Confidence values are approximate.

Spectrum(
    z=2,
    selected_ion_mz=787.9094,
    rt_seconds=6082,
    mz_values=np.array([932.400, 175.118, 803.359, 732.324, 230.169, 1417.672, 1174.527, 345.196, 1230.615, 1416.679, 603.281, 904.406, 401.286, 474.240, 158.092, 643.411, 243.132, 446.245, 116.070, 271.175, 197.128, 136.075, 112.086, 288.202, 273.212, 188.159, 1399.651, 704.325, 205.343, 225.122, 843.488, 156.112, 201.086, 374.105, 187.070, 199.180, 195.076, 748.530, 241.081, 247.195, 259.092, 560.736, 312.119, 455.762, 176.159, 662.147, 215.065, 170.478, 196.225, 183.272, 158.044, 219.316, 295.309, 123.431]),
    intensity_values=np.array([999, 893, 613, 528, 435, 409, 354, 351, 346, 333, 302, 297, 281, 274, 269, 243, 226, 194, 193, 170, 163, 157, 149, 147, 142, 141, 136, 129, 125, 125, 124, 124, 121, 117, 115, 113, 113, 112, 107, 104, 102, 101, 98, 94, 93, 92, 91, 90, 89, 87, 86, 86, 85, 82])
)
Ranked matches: {"[TMT6plex]-DEEEAELELLR": "99%"}
Chemical formula: C64[13C]4H112N15[15N]O26
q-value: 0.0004
Peak annotations: {"175.118": "y1", "288.202": "y2", "401.286": "y3", "643.411": "y5", "843.488": "y7", "1230.615": "y10", "345.196": "b1", "474.240": "b2", "603.281": "b3", "732.324": "b4", "803.359": "b5", "932.400": "b6", "1174.527": "b8", "158.092": "y1-17", "271.175": "y2-17", "446.245": "a2", "704.325": "a4", "904.406": "a6", "201.086": "internal-EA", "225.122": "internal-EL-18", "241.081": "internal-EE-18", "243.132": "internal-EL", "259.092": "internal-EE", "112.086": "immonium R-17", "230.169": "intact tag"}

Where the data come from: Species sampled: Homo sapiens. Cells treated with JPH203 for 1 day; proteins digested, TMT-labelled, phosphopeptides enriched by immobilized metal affinity chromatography (IMAC) or whole proteome analysed; fractionated; LC-MS/MS on Q Exactive with MS2-based TMT quantitation. The sample: strain: KKU-100; material: biliary tract cancer cells; extract: whole proteome. Digestion: trypsin. For these measurements the instrument was Q Exactive.